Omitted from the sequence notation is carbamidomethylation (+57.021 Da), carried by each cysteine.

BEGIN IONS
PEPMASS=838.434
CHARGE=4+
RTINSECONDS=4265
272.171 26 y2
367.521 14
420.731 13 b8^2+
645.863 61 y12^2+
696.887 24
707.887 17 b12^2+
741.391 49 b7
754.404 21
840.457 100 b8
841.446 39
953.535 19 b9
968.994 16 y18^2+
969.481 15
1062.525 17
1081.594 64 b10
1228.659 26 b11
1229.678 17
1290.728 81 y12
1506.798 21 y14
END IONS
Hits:
* SRVETPAVLQFWGMELDTPAAEHSSLILPR	highly likely
Modified residues: none; Elemental formula: C150H236N40O45S; Matched intensity: 77%; Backbone bonds with an ion: 9 of 29; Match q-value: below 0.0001; Source protein: Phosphoesterase (CCNA_01190, A0A0H3C7I9); Species: Caulobacter vibrioides; Order taken from the database: S1-A7, G13-L16, D17-T18, P19-L28, P29-R30

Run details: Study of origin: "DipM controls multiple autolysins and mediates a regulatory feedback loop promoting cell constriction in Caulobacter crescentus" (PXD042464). Derived from Caulobacter vibrioides. Recorded for this sample: strain: NA1000 derivative; material: cells; extract: anti-FLAG co-immunoprecipitation after formaldehyde crosslinking. Digestion: trypsin. These are HCD spectra acquired on Q Exactive Plus.